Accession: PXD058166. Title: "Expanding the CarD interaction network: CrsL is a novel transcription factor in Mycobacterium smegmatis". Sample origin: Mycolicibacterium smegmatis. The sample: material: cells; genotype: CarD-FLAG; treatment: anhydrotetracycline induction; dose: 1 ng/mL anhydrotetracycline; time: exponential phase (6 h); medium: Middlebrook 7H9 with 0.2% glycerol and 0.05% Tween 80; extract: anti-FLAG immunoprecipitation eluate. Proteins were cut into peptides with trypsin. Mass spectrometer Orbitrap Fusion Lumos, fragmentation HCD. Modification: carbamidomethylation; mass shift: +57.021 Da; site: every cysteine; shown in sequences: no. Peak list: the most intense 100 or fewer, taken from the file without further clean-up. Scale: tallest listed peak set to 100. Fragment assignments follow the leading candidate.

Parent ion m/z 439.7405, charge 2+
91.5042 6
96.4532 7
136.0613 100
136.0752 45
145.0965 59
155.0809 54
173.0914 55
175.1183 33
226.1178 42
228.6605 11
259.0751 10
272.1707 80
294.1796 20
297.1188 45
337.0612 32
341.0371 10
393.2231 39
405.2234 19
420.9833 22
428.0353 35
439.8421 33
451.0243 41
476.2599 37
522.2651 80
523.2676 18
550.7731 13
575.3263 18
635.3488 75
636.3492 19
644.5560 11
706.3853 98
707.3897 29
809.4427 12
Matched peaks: 706.3853 [y6] | 522.2651 [y4] | 635.3488 [y5] | 145.0965 [a2] | 173.0914 [b2] | 155.0809 [b2-18] | 226.1178 [b3-18] | 393.2231 [y3] | 175.1183 [y1] | 707.3897 [y6 M+1] | 636.3492 [y5 M+1] | 523.2676 [y4 M+1]
Assignment: ATALEFAR
Confidence: very strong
Formula: C39H63N11O12; Monoisotopic mass: 877.4658 Da; Precursor error: +0.8 ppm; Bond coverage: 5 of 7; Source protein: Short-chain dehydrogenase/reductase SDR (ephD, I7G4S9); Location: 325-332; Neutral mass: 877.466 Da; Order not fixed by the main ion series: A1-T2, F6-A7